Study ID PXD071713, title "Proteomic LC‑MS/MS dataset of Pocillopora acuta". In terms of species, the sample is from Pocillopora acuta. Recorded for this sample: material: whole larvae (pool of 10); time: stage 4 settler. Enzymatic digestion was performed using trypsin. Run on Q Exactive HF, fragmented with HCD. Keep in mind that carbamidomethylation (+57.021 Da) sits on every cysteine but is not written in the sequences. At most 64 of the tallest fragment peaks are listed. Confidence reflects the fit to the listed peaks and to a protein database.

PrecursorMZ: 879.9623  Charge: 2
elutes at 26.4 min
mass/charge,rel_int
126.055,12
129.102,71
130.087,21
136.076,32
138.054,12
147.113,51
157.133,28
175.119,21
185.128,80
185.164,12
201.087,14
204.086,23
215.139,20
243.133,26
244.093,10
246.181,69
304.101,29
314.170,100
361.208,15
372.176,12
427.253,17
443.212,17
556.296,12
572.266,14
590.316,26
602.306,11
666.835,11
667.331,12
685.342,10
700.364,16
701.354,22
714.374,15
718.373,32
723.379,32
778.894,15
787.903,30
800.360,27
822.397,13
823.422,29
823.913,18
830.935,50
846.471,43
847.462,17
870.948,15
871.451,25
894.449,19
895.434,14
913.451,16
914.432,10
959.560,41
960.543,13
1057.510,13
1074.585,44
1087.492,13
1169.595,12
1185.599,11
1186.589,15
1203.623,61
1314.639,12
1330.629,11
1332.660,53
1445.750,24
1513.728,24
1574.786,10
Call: LAELEEDLKQTQDVK
Probability: 99%
Calculated monoisotopic mass: 1757.9047 Da
Bonds covered: 13 of 14
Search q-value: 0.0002
Source protein: Uncharacterized protein (pdam_00001018, A0A3M6T619)
Residues whose order the peaks leave open: T11-Q12
Interpreted peaks:
m/z 129.102: y1-H2O+
m/z 130.087: y1-NH3+
m/z 147.113: y1+
m/z 157.133: a2+
m/z 185.128: b2+
m/z 201.087: internal-AE
m/z 215.139: internal-EL-CO
m/z 243.133: internal-EL
m/z 244.093: internal-QD
m/z 246.181: y2+
m/z 314.170: b3+
m/z 361.208: y3+
m/z 372.176: internal-ELE
m/z 427.253: b4+
m/z 443.212: internal-AELE
m/z 556.296: b5+
m/z 590.316: y5+
m/z 602.306: y10++
m/z 666.835: y11++
m/z 667.331: b6-H2O+
m/z 685.342: b6+
m/z 700.364: y6-H2O+
m/z 701.354: y6-NH3+
m/z 714.374: y12-H2O++
m/z 718.373: y6+
m/z 723.379: y12++
m/z 778.894: y13-H2O++
m/z 787.903: y13++
m/z 800.360: b7+
m/z 823.422: y14++
m/z 846.471: y7+
m/z 870.948: precursor-H2O++
m/z 871.451: precursor-NH3++
m/z 895.434: b8-H2O+
m/z 913.451: b8+
m/z 959.560: y8+
m/z 1074.585: y9+
m/z 1169.595: b10+
m/z 1185.599: y10-H2O+
m/z 1186.589: y10-NH3+
m/z 1203.623: y10+
m/z 1314.639: y11-H2O+
m/z 1332.660: y11+
m/z 1445.750: y12+
m/z 1513.728: b13+
m/z 1574.786: y13+